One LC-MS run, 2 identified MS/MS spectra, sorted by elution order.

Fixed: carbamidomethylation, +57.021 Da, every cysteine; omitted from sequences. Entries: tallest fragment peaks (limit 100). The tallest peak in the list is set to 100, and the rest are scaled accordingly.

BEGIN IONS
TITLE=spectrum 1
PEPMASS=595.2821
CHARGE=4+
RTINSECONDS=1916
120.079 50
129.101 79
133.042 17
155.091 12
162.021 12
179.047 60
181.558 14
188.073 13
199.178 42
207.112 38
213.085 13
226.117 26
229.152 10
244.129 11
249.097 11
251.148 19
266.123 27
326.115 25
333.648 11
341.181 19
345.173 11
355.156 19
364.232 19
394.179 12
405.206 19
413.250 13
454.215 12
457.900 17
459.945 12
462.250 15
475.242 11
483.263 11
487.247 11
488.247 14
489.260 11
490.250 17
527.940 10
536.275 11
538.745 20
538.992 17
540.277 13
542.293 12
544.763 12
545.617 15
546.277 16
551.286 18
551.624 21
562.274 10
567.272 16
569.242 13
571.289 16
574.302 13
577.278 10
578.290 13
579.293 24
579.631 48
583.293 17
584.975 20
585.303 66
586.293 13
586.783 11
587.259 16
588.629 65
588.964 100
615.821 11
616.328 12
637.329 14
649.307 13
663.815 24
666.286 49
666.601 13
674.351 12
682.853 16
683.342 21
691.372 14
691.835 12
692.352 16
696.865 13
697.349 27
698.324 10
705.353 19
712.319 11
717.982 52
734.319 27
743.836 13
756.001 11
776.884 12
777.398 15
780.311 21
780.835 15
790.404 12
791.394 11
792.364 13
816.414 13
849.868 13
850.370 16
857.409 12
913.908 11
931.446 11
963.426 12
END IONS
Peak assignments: y1 at 179.047, y2 at 326.115, y5 at 666.286, y5++ at 333.648, y13++ at 780.311, y18+++ at 717.982, b3 at 364.232, b6-NH3 at 674.351, a2 at 199.178, F immonium at 120.079, C(cam) immonium at 133.042
Assignment: LLHQQAKFGRNGSDCPDKFC
Reliability: high
Modified residues: only the fixed ones | Elemental formula: C101H156N32O31S2 | Precursor mass error: -2.6 ppm | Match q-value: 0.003 | Taxon: Homo sapiens | Measured neutral mass: 2377.099 Da

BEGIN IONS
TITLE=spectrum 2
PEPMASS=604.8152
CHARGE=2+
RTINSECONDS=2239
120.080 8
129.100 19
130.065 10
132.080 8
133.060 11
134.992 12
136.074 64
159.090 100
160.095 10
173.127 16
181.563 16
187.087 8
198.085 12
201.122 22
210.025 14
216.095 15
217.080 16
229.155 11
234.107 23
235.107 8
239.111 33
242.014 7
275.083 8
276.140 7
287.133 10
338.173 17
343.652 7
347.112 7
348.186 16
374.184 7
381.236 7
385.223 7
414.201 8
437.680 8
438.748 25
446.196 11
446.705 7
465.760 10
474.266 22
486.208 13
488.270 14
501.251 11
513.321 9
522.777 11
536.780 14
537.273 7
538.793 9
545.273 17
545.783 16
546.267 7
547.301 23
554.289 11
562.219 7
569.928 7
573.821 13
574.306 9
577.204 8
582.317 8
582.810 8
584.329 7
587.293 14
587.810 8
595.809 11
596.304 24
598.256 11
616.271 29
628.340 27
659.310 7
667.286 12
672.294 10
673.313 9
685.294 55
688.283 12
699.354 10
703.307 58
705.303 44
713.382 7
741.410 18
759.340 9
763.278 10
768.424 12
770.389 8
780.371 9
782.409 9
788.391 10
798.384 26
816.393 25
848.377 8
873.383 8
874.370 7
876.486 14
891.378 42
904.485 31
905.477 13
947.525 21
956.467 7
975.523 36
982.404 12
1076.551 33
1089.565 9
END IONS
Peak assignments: y2 at 234.107, y9++ at 547.301, b3 at 385.223, b5 at 628.340, b7 at 904.485, b8 at 975.523, b8++ at 488.270, b9 at 1089.565, y2-H2O at 216.095, y2-NH3 at 217.080, y3-H2O at 287.133, y9-NH3++ at 538.793, b9-NH3++ at 536.780, a2 at 201.122, a7 at 876.486, a8 at 947.525, precursor-H2O++ at 595.809, precursor-NH3++ at 596.304, Y immonium at 136.074
Assignment: DIRKDLYANT
Reliability: high
Modified residues: none | Elemental formula: C52H85N15O18 | Precursor mass error: -3.2 ppm | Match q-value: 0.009 | Measured neutral mass: 1207.616 Da

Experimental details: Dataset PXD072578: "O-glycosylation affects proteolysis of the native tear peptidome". Sample from Homo sapiens. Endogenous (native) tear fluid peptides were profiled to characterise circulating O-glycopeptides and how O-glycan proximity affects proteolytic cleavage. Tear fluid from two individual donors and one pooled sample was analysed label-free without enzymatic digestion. Conditions of this sample: material: tear fluid; extract: endogenous peptides (10 kDa filtrate). Measurement was carried out with no protease digestion. Precursors were fragmented using HCD; instrument: Orbitrap Eclipse.